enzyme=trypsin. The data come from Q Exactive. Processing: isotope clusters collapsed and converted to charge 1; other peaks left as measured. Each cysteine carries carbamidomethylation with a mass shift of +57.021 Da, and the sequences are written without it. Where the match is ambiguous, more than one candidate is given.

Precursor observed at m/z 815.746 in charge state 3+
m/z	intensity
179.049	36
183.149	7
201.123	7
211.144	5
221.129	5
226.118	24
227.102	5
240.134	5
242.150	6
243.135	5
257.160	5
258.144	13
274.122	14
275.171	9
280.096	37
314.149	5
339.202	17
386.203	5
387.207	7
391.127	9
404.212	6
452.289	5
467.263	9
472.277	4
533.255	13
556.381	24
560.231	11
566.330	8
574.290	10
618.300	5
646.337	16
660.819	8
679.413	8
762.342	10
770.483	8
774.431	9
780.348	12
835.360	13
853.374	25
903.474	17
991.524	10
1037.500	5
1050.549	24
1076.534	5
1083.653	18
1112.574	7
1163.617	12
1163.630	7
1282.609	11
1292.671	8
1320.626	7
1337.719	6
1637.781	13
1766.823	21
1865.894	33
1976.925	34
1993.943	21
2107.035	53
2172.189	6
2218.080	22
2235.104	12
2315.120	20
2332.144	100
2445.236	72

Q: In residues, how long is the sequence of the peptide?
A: It has 20 residues.

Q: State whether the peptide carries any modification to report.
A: No.

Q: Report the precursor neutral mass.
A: The neutral mass is 2444.216 Da, from (m/z − 1.00728) × 3.

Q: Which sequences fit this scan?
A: IPQLQVENCAELFEKIEEQK
Confidence: 99%

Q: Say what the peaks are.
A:
275.17,y2
404.21,y3
533.26,y4
646.34,y5
774.43,y6
903.47,y7
1050.55,y8
1163.63,y9
1292.67,y10
1637.78,y13
1766.82,y14
1865.89,y15
1993.94,y16
2107.04,y17
2235.10,y18
2332.14,y19
211.14,b2
339.20,b3
452.29,b4
679.41,b6
1282.61,b11
257.16,y2-H2O
258.14,y2-NH3
386.20,y3-H2O
1976.93,y16-NH3
2218.08,y18-NH3
2315.12,y19-NH3
183.15,a2
2445.24,parent
226.12,internal PQ
242.15,internal QL
243.14,internal EL
467.26,internal PQLQ
566.33,internal PQLQV

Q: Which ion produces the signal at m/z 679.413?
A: The ion at m/z 679.413 is b6, corresponding to the first 6 residues (IPQLQV), charge 1+.

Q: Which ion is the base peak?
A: That peak, m/z 2332.144, is y19: the last 19 residues (PQLQVENCAELFEKIEEQK), charge 1+.

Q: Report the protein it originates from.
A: Thioredoxin domain-containing protein 17 (NEMVEDRAFT_v1g165587, A7S2D0), residues 5 to 24.